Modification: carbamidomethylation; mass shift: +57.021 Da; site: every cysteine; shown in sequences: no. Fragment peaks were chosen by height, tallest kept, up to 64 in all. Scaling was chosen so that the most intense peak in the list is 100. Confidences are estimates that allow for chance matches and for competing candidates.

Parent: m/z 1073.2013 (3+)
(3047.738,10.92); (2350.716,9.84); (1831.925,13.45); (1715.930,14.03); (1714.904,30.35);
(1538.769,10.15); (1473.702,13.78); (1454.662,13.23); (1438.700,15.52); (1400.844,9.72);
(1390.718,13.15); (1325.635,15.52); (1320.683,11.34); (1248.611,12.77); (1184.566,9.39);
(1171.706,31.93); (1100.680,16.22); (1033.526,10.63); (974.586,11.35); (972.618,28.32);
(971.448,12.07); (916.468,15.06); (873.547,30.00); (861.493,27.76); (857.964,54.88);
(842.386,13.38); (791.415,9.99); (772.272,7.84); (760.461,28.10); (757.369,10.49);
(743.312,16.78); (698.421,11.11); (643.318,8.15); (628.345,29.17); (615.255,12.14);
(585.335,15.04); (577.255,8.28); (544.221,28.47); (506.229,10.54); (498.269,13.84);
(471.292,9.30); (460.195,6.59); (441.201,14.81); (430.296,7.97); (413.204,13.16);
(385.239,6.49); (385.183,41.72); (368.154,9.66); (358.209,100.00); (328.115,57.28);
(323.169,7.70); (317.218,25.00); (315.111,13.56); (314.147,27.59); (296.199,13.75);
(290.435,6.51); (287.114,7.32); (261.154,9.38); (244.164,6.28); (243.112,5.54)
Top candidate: ANQAIQMACQSLGEPGCTQAQVLSAATIVAK via the M+1 peak
Confidence: probable, 90%
Mods: only the fixed ones
Chemical formula: C133H226N40O46S3
Theoretical neutral mass: 3215.5737 Da
Share of listed intensity explained: 39%
Source protein: Talin-1 (TLN1, Q9Y490)
Residues: 1470-1500
Taxon: Homo sapiens
Observed mass: 3216.582 Da (M+1 peak)
Order not fixed by the main ion series: A1-Q3, Q6-M7, A8-E14, P15-Q19, S24-T27, V29-K31
Peak annotations: y(3) = 317.218; y(4) = 430.296; y(8) = 760.461; y(9) = 873.547; y(10) = 972.618; y(11) = 1100.680; y(12) = 1171.706; y(17) = 1714.904; y(17)^2 = 857.964; b(3) = 314.147; b(4) = 385.183; b(5) = 498.269; b(7) = 757.369; b(4)-NH3 = 368.154; internal-PGC = 315.111; internal-PGCTQ = 544.221; internal-PGCTQA = 615.255

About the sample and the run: The sample is from Homo sapiens. Conditions of this sample: material: colon mucosa biopsy; clinical group: rheumatoid arthritis, gastrointestinal healthy; method: label-free LC-MS/MS, Q Exactive Plus, positive DDA. The protein sample was treated with trypsin for digestion. These are HCD spectra.